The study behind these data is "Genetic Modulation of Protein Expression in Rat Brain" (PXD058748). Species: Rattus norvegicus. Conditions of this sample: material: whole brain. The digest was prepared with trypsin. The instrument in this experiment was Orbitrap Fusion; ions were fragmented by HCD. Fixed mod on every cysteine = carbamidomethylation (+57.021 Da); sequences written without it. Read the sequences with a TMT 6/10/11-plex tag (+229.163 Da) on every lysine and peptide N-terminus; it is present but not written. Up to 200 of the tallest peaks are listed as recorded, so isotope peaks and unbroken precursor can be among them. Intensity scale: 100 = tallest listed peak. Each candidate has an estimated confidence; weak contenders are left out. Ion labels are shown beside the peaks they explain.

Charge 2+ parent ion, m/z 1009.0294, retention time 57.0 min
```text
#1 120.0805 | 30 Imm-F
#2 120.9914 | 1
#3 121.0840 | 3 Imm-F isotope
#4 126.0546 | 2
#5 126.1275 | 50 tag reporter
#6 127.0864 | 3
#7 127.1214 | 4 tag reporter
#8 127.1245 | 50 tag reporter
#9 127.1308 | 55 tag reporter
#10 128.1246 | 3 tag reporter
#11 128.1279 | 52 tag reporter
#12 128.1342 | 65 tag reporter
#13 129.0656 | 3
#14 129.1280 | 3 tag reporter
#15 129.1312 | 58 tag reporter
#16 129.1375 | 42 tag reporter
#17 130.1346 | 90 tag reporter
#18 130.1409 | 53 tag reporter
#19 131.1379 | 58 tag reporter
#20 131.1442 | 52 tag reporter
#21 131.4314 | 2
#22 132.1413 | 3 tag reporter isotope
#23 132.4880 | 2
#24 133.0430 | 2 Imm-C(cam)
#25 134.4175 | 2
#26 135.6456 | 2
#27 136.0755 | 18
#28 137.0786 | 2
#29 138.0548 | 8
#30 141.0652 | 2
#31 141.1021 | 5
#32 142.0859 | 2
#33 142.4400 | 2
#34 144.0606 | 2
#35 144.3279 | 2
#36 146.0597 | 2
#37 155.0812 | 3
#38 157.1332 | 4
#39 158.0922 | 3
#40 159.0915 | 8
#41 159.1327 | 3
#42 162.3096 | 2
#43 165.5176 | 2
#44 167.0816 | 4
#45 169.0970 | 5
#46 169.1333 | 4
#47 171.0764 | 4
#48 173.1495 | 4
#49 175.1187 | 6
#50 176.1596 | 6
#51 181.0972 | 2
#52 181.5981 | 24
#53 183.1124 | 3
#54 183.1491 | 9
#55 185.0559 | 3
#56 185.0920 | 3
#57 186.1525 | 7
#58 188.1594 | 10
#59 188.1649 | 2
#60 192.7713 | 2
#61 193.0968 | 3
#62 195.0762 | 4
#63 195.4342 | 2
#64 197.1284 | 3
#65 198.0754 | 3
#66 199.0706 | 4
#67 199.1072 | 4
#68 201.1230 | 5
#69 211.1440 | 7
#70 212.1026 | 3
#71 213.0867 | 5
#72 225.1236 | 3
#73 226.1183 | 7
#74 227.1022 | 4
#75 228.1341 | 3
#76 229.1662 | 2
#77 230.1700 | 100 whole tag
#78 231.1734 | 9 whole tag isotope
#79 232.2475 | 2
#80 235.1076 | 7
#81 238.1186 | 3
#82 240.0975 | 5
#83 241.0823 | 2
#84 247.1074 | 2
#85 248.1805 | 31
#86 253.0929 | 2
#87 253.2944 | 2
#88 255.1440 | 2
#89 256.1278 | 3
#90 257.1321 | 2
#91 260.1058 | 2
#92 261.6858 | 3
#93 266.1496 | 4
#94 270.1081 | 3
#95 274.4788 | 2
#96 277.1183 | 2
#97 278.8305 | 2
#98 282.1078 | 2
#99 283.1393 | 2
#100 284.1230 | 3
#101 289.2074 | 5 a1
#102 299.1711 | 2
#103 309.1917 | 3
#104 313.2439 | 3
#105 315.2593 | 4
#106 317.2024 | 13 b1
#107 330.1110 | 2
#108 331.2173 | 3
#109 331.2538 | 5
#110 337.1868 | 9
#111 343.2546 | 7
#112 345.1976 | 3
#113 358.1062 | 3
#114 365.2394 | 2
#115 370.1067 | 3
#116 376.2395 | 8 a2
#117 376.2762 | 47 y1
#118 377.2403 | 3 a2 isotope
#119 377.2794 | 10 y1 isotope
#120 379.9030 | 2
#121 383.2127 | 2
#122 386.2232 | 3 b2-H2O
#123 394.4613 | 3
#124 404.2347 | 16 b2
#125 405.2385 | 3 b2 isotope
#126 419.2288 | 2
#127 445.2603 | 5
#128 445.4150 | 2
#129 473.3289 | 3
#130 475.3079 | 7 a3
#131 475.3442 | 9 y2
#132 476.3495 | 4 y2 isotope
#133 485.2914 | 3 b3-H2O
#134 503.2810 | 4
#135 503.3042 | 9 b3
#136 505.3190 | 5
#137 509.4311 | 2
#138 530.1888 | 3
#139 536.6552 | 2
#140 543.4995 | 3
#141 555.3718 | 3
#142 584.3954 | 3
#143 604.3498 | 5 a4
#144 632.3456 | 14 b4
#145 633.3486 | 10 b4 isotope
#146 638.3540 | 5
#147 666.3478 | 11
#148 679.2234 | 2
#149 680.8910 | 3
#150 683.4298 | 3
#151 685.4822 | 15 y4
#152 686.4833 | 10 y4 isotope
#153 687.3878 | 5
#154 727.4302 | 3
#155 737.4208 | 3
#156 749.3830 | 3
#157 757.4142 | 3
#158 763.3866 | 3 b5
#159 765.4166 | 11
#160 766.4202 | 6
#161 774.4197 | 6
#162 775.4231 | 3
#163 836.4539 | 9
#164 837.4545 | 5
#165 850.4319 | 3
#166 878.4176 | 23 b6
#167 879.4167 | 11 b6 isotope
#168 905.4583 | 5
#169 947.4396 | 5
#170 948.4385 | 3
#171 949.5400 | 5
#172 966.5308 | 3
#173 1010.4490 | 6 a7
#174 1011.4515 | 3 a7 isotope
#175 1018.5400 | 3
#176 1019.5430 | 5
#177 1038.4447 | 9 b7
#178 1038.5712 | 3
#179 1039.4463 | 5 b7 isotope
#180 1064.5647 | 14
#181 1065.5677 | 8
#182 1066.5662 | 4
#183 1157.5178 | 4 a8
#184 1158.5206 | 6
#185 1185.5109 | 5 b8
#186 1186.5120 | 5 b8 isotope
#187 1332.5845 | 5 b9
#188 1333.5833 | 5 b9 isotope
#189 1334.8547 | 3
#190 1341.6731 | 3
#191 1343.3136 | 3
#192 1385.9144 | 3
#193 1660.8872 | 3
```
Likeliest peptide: SSVEMDCFFPLVK
ID confidence: secure
Chemical formula: C86[13C]8H147N17[15N]2O25S2
Calculated mass: 2016.0466 Da
Explained intensity: 64%
Bond coverage: 11 of 12
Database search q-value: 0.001
Precursor neutral mass: 2016.044 Da
Residues the ladder does not order: P10-L11